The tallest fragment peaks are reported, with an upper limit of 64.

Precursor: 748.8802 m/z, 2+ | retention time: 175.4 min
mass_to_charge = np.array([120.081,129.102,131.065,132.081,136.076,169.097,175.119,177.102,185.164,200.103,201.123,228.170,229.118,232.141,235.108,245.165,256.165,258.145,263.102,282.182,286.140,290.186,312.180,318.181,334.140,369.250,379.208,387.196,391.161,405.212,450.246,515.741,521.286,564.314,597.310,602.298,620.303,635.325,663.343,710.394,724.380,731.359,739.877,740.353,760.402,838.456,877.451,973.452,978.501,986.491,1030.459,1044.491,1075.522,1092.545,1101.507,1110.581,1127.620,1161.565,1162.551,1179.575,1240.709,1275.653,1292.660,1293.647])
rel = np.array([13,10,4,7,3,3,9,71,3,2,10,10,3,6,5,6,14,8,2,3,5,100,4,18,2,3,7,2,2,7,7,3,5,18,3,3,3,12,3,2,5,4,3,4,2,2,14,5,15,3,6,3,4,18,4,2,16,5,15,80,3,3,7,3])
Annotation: immonium F 120.08; y1 175.12; a1 177.10; int LS 201.12; y2 232.14; a2 290.19; b2 318.18; y3 379.21; b3 405.21; y4 450.25; y5 521.29; b5-H2O 602.30; b5 620.30; y6 635.33; precursor-H2O++ 739.88; y8 877.45; y9 978.50; y10-NH3 1075.52; y10 1092.55; y11-H2O 1161.57; y11-NH3 1162.55; y11 1179.58; y12 1292.66
Best hit: [Carbamidomethyl]-FLSNTELNAAFGR (fair, 80%)

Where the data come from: The digesting enzyme was trypsin. The fragmentation method was HCD, and the measurements were made on Q Exactive.